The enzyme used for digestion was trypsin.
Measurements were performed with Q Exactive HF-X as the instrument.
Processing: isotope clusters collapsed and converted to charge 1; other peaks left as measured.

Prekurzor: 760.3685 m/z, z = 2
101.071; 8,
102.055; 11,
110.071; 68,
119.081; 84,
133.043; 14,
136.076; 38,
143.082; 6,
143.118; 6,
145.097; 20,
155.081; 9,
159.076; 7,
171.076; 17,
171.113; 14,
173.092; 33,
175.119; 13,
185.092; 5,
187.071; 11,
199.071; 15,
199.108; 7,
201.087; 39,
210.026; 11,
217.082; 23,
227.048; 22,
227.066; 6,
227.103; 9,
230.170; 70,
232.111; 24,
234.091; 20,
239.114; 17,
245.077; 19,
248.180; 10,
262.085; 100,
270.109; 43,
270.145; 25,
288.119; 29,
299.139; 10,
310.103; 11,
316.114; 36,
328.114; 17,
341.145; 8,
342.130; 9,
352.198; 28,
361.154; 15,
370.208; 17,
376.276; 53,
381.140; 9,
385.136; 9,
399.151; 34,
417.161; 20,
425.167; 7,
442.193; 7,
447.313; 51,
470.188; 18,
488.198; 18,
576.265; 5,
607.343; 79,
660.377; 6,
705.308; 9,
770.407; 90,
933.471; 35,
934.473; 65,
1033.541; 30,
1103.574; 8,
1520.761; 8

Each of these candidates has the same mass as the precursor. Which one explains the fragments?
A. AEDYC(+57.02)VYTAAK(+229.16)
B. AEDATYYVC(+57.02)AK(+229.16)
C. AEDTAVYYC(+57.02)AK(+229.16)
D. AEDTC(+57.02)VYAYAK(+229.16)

Pick C, AEDTAVYYC(+57.02)AK(+229.16).

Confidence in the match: 99%
Annotated peaks:
y(4): 770.407
y(3): 607.343
cleaved tag: 230.170
y(1): 376.276
y(2): 447.313
b(2): 201.087
Imm-Y: 136.076
b(3): 316.114
y(5): 933.471
b(4)-H2O: 399.151
a(2): 173.092
a(3): 288.119
b(4): 417.161
b(5)-H2O: 470.188
b(5): 488.198
Imm-C(cam): 133.043
Imm-E: 102.055
y(7): 1103.574